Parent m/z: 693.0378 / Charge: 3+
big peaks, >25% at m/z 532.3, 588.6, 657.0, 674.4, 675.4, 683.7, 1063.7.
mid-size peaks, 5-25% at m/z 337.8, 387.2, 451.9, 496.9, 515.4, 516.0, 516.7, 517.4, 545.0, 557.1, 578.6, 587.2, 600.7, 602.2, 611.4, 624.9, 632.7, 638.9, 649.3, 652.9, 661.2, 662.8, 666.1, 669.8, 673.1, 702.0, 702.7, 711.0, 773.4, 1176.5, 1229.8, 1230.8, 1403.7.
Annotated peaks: no ion series assigned
Best match: not identified
Observed mass: 2076.092 Da

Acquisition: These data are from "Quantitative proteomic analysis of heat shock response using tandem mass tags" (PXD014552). Species of origin: Saccharomyces cerevisiae. Yeast proteome changes during the heat shock response were quantified with TMT 2-plex labelling to assess the precision of peptide-level quantitation using multinotch MS3. Each labelled mix combines two conditions, was fractionated by basic-pH reversed-phase chromatography, and was analysed as a series of fractions; three such experiments were run. Sample details: run type: fraction series; method: TMT 2-plex, multinotch SPS-MS3, Orbitrap Fusion; fraction: fraction 18. Fragment tolerance: 0.5 m/z.